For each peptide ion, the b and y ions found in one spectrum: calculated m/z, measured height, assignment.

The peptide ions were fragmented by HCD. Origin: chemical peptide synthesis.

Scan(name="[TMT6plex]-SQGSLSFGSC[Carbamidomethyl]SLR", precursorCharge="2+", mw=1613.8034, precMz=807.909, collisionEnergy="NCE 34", Mz=[175.119,288.203,317.202,375.235,445.261,502.282,535.266,589.314,679.319,702.398,789.430,826.388,913.420,936.499,993.520,1026.504,1080.552,1113.536,1170.557,1298.616,1327.615,1440.699], I=[1.000,0.180,0.650,0.150,0.400,0.200,0.110,0.480,0.220,0.510,0.600,0.210,0.360,0.180,0.200,0.140,0.190,0.120,0.340,0.270,0.130,0.170], label=["y1","y2","b1","y3","b2","b3","y4","b4","y6","b5","b6","y7","y8","b7","b8","y9","b9","y10","y11","y12","b11","b12"])

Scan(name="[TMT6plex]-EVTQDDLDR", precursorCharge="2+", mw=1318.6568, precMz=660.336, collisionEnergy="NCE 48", Mz=[175.119,290.146,359.213,403.230,458.281,518.257,559.329,633.284,687.387,761.342,802.414,862.390,917.441,961.458], I=[1.000,0.070,0.550,0.400,0.260,0.180,0.120,0.020,0.020,0.020,0.060,0.020,0.080,0.020], label=["y1","y2","b1","y3","b2","y4","b3","y5","b4","y6","b5","y7","b6","y8"])

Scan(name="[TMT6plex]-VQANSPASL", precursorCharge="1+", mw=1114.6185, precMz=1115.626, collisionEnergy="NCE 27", Mz=[329.239,387.224,457.297,474.256,528.334,642.377,659.336,729.409,787.394,826.462,897.499,984.531], I=[0.170,0.090,0.320,0.030,0.280,0.440,0.010,1.000,0.110,0.020,0.220,0.310], label=["b1","y4","b2","y5","b3","b4","y7","b5","y8","b6","b7","b8"])

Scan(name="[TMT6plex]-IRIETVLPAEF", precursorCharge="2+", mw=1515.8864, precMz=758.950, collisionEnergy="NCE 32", Mz=[166.086,295.129,343.254,366.166,421.768,463.219,471.303,499.355,527.845,576.371,611.890,676.411,741.482,842.530,941.598,1054.682,1174.647,1222.772,1351.815], I=[0.070,0.090,0.010,0.040,0.060,0.590,0.170,0.020,0.750,0.310,0.540,0.820,0.050,0.050,0.290,1.000,0.010,0.130,0.040], label=["y1","y2","b1","y3","b5^2","y4","b6^2","b2","b7^2","b8^2","b9^2","b10^2","b4","b5","b6","b7","y10","b9","b10"])

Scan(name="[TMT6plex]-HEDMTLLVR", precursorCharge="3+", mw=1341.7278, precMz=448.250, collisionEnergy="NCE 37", Mz=[175.119,184.118,248.639,274.187,306.153,367.229,371.673,387.271,422.197,496.272,500.355,601.403,611.299,732.444,742.339,843.387,847.471], I=[0.330,0.110,0.140,0.160,1.000,0.450,0.030,0.390,0.020,0.130,0.380,0.340,0.650,0.090,0.090,0.040,0.050], label=["y1","b1^2","b2^2","y2","b3^2","b1","b4^2","y3","b5^2","b2","y4","y5","b3","y6","b4","b5","y7"])

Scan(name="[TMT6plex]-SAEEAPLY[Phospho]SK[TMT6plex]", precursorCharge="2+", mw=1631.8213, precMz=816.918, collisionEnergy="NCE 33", Mz=[317.202,376.276,388.239,458.741,463.308,494.259,517.282,646.325,706.337,717.362,814.414,819.422,916.474,927.498,987.511,1116.554,1170.528,1245.597,1257.560,1316.634], I=[0.250,0.220,0.210,0.060,0.220,0.020,0.430,0.800,0.140,1.000,0.040,0.040,0.800,0.070,0.290,0.040,0.050,0.010,0.010,0.040], label=["b1","y1","b2","y5^2","y2","y6^2","b3","b4","y3","b5","b6","y4","y5","b7","y6","y7","b8","y8","b9","y9"])

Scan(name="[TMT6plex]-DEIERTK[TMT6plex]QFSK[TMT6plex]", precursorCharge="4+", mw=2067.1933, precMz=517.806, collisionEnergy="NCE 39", Mz=[232.158,345.197,376.276,436.737,444.263,451.619,463.308,474.240,486.949,494.633,532.328,535.972,548.350,564.982,575.342,587.324,598.874,610.376,665.890,716.366,738.435,846.970,872.468], I=[0.030,0.530,0.450,0.140,0.040,0.410,0.750,1.000,0.070,0.060,0.380,0.040,0.270,0.050,0.570,0.520,0.440,0.460,0.040,0.260,0.160,0.030,0.040], label=["y2^2","b1","y1","b5^2","b7^3","y7^3","y2","b2","b8^3","y8^3","y9^3","b9^3","y5^2","b10^3","y10^3","b3","y6^2","y3","b7^2","b4","y4","b10^2","b5"])

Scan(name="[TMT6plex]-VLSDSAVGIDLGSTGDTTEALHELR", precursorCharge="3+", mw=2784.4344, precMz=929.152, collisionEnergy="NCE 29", Mz=[175.119,288.203,535.285,554.305,621.310,671.833,715.350,738.426,743.860,800.402,802.451,901.519,958.541,968.516,1071.625,1184.591,1186.652,1241.612,1299.736,1342.660,1356.757,1429.692,1486.713,1714.824], I=[0.100,0.125,0.175,0.150,0.125,0.200,0.125,0.125,0.125,0.150,0.675,1.000,0.775,0.150,0.325,0.175,0.525,0.575,0.200,0.400,0.125,0.350,0.550,0.150], label=["y1","y2","y9^2","y4","y11^2","y12^2","y13^2","y6","y14^2","y15^2","b6","b7","b8","y8","b9","y10","b10","y11","b11","y12","b12","y13","y14","y16"])

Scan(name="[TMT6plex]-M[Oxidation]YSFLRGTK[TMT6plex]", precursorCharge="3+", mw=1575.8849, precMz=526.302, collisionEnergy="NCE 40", Mz=[239.165,345.727,376.276,377.206,402.269,475.803,477.323,519.319,534.345,540.269,600.851,627.301,690.446,774.369,887.453,1037.630,1043.555], I=[0.021,0.064,0.404,0.085,0.064,0.181,0.202,0.160,1.000,0.053,0.394,0.106,0.021,0.074,0.011,0.021,0.064], label=["y2^2","y4^2","y1","b1","y5^2","y6^2","y2","y7^2","y3","b2","y8^2","b3","y4","b4","b5","y7","b6"])

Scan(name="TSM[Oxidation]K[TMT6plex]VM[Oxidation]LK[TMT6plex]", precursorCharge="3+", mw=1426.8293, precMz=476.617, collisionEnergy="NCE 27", Mz=[189.087,318.701,336.122,347.194,368.235,376.276,396.728,470.246,489.360,526.788,546.864,620.382,636.395,693.380,735.464], I=[0.120,0.160,0.080,0.620,0.070,0.770,0.380,0.250,1.000,0.100,0.460,0.180,0.900,0.090,0.160], label=["b2","y3^2","b3","b4^2","y4^2","y1","b5^2","b6^2","y2","b7^2","y5^2","y6^2","y3","b4","y4"])

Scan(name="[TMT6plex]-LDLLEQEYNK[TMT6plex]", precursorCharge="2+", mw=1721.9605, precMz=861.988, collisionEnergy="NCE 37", Mz=[343.254,376.276,458.281,490.319,571.365,653.382,684.449,782.425,813.492,910.483,941.551,1039.526,1070.593,1152.610,1233.656,1265.694,1347.699,1380.721], I=[0.190,0.290,1.000,0.250,0.420,0.260,0.310,0.150,0.430,0.170,0.170,0.170,0.200,0.100,0.050,0.110,0.050,0.070], label=["b1","y1","b2","y2","b3","y3","b4","y4","b5","y5","b6","y6","b7","y7","b8","y8","b9","y9"])

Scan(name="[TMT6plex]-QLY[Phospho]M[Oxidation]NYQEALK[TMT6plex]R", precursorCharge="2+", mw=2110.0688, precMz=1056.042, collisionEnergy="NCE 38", Mz=[175.119,358.229,471.313,532.377,645.461,714.343,716.498,845.541,973.599,1136.662,1250.705], I=[0.350,1.000,0.840,0.100,0.090,0.260,0.290,0.070,0.070,0.100,0.100], label=["y1","b1","b2","y2","y3","b3","y4","y5","y6","y7","y8"])

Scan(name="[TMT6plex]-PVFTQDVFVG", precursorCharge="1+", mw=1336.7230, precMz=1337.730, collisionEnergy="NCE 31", Mz=[426.291,573.360,674.407,802.466,917.493,1016.561,1163.630,1262.698], I=[0.380,0.340,0.220,0.140,1.000,0.510,0.400,0.200], label=["b2","b3","b4","b5","b6","b7","b8","b9"])